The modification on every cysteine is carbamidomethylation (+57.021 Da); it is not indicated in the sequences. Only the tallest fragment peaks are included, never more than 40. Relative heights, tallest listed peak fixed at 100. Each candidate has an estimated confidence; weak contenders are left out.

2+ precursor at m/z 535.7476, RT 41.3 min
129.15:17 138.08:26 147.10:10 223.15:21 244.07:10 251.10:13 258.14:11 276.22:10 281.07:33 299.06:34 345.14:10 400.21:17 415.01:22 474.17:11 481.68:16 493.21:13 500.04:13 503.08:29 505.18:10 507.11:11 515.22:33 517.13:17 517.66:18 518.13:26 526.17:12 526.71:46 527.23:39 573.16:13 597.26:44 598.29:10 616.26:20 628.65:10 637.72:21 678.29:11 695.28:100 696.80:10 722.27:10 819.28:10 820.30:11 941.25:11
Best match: SEQEPGGGPGR (fairly confident, 90%)
Mods: none
Formula: C42H67N15O18
Mass error: +1.7 ppm
Bonds covered: 3 of 10
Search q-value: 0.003
Protein match: Bromodomain-containing protein 1 (Brd1, G5E8P1)
Location: 832-842
Species: Mus musculus
Matched peaks: 500.04 (y6), 597.26 (y7), 299.06 (y7++), 345.14 (b3), 474.17 (b4), 526.71 (precursor-H2O++), 598.29 (y7 isotope)

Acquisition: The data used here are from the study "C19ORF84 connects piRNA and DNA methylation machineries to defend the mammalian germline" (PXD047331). Sample species: Mus musculus. The proteins were cleaved with trypsin. The mass spectrometer used was Orbitrap Fusion Lumos, with HCD as the fragmentation method. Fragments were measured at unit resolution, so match them within 0.5 m/z.